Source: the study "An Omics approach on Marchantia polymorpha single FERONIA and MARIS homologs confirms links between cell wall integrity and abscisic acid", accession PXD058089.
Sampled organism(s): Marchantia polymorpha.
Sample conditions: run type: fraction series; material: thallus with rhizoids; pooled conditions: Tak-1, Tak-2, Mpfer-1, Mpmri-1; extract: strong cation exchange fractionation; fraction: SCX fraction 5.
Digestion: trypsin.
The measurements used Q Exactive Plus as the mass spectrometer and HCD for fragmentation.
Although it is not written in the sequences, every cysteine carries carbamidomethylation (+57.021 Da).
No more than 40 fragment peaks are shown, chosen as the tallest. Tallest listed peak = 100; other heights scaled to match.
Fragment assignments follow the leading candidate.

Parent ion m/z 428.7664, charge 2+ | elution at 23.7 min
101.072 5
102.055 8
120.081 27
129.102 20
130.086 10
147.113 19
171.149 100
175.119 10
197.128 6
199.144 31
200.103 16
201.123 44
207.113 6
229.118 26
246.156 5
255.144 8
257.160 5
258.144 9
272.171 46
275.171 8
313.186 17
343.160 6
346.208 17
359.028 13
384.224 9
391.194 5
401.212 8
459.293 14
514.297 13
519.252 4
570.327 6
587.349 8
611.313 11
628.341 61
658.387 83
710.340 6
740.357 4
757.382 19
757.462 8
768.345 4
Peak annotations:
mz,ion
101.072,imm. Q
129.102,y1-H2O
130.086,y1-NH3
147.113,y1
171.149,a2
199.144,b2
200.103,internal AQ
257.160,y2-H2O
258.144,y2-NH3
275.171,y2
313.186,internal AQL
346.208,y3
384.224,internal AQLA
459.293,y4
570.327,y5-NH3
587.349,y5
658.387,y6
757.462,y7
Call: VVAQLAQK
Reliability: very strong
Alternative assignments: none
Mods: none
Theoretical neutral mass: 855.5178 Da
Cleavages seen: 7 of 7
Measured neutral mass: 855.518 Da
Order not fixed by the main ion series: none
Probably co-isolated: VENLEPR (2+), giving y1 175.119, b2 229.118, y2 272.171, b3 343.160, y3 401.212, y4 514.297, y5 628.341, y6 757.382